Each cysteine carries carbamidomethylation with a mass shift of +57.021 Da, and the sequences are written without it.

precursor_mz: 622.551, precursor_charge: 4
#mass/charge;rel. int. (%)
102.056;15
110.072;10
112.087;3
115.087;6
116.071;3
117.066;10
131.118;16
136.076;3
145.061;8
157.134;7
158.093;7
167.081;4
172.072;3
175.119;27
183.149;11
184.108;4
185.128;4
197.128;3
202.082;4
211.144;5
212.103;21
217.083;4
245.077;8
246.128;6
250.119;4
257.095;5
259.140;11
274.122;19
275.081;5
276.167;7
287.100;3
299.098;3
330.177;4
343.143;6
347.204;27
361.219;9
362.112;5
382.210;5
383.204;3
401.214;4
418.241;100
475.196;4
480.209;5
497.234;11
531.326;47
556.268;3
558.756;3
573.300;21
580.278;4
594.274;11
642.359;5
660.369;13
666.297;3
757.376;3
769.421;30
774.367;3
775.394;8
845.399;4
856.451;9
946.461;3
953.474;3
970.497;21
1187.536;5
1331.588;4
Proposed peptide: GSPNMAGTHNVHGAPLGNDEIAATR (confidence 0.90)
Molecular formula: C102H163N35O36S | Calculated mass: 2486.1721 Da | Bonds covered: 10 of 24 | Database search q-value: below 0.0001 | Protein: Transketolase (tkt, A0ABR4R9H4) | Location: 265-289 | Residues the ladder does not order: G1-S2, P3-A14, P15-L16, G17-N18
Annotation: {"y4": 418.241, "y5": 531.326, "y1": 175.119, "y3": 347.204, "int PN": 212.103, "E immonium": 102.056, "y6": 660.369, "y2-NH3": 259.140, "int PL-CO": 183.149, "int PLGND": 497.234, "a2": 117.066, "H immonium": 110.072, "b2": 145.061, "int DE": 245.077, "y7": 775.394, "y1-NH3": 158.093, "y2": 276.167, "int IA-CO": 157.134, "int PNM": 343.143, "int PL": 211.144, "int PLGN": 382.210, "y6-H2O": 642.359, "y4-NH3": 401.214, "b14": 1331.588, "int DE-CO": 217.083, "y3-NH3": 330.177, "int PN-CO": 184.108, "int IA": 185.128, "int GND": 287.100, "int GN": 172.072, "b14^2": 666.297, "R-NH3 immonium": 112.087, "y9": 946.461}
Apparently also in the isolation window: LCNSPVPDVSR [z=2] - b2 274.122, y3 361.219, b4 475.196, y5 573.300, y7 769.421, y8 856.451, y9 970.497

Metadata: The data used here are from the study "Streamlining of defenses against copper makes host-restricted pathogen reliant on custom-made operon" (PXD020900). Biological source: Bordetella bronchiseptica. The sample: material: cells; medium: Stainer-Scholte medium. The peptides come from proteins digested with trypsin. For these measurements the instrument was Q Exactive.